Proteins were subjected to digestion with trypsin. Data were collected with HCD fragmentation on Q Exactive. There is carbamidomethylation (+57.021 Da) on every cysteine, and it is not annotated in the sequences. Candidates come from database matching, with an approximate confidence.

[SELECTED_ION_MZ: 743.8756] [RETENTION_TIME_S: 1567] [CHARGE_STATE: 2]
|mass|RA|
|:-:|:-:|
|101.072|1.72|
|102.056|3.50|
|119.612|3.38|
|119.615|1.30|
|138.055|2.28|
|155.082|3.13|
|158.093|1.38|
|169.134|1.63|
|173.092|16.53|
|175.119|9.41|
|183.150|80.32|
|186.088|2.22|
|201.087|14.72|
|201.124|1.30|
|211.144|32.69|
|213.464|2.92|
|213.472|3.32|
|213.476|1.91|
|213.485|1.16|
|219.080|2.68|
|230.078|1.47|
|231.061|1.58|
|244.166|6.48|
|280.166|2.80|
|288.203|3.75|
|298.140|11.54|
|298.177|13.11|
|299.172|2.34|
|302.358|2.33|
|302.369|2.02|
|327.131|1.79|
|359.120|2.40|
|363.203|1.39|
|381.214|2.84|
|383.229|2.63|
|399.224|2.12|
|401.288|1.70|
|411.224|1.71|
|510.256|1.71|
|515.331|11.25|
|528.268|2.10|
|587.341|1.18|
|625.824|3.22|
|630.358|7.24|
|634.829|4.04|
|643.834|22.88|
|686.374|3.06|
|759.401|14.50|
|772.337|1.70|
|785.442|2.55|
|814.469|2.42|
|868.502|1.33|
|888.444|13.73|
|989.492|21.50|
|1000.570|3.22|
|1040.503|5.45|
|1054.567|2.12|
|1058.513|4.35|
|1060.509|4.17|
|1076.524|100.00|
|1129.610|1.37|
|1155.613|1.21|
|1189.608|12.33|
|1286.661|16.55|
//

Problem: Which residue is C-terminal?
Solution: Arginine (R)

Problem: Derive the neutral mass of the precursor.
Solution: It is 1485.737 Da, since (m/z − 1.00728) × 2 gives that value.

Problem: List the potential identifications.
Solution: AEPISTEEDNLIR (very strong, 99%)

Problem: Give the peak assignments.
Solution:
y9	1076.524
int PI-CO	183.150
int PI	211.144
y11^2	643.834
y8	989.492
y11	1286.661
a2	173.092
b2	201.087
y6	759.401
y7	888.444
int PIS	298.177
y10	1189.608
b3	298.140
y4	515.331
y1	175.119
y5	630.358
y9-H2O	1058.513
y11-H2O^2	634.829
y2	288.203
imm E	102.056
int PIS-H2O	280.166
a4	383.229
int PIST	399.224
int PISTE	528.268
b4	411.224
y3	401.288
int DN	230.078
y1-NH3	158.093
int IS	201.124
Likely interfering peptide: DDQESVNIETIPK/2 at m/z 744.37, with b2 231.061, y2 244.166, b3 359.120, y5 587.341, y7 814.469, y9 1000.570, y10 1129.610